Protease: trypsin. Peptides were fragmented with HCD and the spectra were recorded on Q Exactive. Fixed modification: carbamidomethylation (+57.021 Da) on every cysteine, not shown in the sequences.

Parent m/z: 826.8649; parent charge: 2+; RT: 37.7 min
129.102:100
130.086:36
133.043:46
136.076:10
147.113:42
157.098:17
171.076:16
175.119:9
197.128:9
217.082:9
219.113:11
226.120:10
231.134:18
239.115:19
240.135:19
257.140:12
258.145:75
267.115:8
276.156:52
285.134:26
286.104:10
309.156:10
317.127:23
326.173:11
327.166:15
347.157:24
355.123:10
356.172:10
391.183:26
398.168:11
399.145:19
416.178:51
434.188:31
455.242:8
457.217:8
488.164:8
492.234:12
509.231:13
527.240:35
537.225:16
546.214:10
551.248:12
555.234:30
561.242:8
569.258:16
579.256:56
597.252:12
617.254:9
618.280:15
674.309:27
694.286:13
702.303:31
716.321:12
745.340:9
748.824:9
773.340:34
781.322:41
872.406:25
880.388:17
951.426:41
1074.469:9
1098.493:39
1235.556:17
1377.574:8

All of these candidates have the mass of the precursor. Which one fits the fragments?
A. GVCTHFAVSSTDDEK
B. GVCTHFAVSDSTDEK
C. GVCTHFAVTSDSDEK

B, peptide GVCTHFAVSDSTDEK.

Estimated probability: 0.99
Annotated peaks:
- y1, 147.113
- y2, 276.156
- y3, 391.183
- y4, 492.234
- y5, 579.256
- y6, 694.286
- y7, 781.322
- y8, 880.388
- y9, 951.426
- y10, 1098.493
- y11, 1235.556
- y11^2, 618.280
- y13^2, 748.824
- b2, 157.098
- b3, 317.127
- b5, 555.234
- b6, 702.303
- b7, 773.340
- b8, 872.406
- b10, 1074.469
- b13, 1377.574
- y1-NH3, 130.086
- y2-H2O, 258.145
- b5-H2O, 537.225
- a2, 129.102
- a5, 527.240
- a6, 674.309
- a7, 745.340
- TD internal, 217.082
- FA internal, 219.113
- TH internal, 239.115
- HF-CO internal, 257.140
- HF internal, 285.134
- HFA internal, 356.172
- CTH internal, 399.145
- HFAV internal, 455.242
- THFA internal, 457.217
- CTHF internal, 546.214
- immonium C(cam), 133.043